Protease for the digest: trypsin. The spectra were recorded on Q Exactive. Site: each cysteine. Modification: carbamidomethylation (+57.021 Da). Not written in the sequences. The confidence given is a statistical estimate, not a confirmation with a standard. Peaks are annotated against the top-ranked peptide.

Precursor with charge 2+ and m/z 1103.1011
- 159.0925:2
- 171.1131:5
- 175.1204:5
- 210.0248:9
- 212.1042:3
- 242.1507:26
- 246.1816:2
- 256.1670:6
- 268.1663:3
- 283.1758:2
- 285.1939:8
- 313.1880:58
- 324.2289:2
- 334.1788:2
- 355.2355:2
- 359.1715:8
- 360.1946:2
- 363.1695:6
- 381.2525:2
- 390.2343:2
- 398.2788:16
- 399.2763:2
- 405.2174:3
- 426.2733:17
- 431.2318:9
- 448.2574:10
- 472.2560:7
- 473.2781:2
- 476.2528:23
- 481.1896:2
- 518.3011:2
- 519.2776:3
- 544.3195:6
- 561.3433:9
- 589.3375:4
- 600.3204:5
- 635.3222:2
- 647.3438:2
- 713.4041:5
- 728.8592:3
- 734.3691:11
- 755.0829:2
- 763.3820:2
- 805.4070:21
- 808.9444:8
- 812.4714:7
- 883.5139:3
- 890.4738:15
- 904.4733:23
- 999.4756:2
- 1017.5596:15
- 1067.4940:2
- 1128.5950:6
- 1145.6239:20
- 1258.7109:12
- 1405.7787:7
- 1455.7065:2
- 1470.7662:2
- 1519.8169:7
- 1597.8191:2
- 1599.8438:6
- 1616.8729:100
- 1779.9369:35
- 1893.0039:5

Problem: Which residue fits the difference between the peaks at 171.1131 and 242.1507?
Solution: Between the peaks lies a gap of 71.0376, matching alanine (A), for which the residue mass is 71.0371.

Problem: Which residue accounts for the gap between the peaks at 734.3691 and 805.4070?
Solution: That is a gap of 71.0379, so it matches alanine (A) (residue mass 71.0371).

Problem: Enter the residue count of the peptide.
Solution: Number of residues: 21.

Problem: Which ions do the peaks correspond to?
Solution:
b2	171.11
int PN	212.10
b3	242.15
y2	246.18
int IAA	256.17
y3-H2O	285.19
b4	313.19
int IQI	355.24
int PNF	359.17
y4	390.23
a5	398.28
b5	426.27
int PNFI	472.26
y5	519.28
a6	561.34
b6	589.34
int PNFIQ	600.32
y6	647.34
int PNFIQI	713.40
y7	734.37
y8	805.41
y15++	808.94
y16++	890.47
y9	904.47
y10	1017.56
y11-NH3	1128.60
y11	1145.62
y12	1258.71
y13	1405.78
y14	1519.82
y15-NH3	1599.84
y15	1616.87
y16	1779.94
y17	1893.00

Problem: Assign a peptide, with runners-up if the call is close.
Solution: GIAAIYPNFIQIVASQESGVK
Assignment confidence: confident
Other candidates: -

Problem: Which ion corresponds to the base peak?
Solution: m/z 1616.8729 represents y15, namely the last 15 residues (PNFIQIVASQESGVK), charge 1+.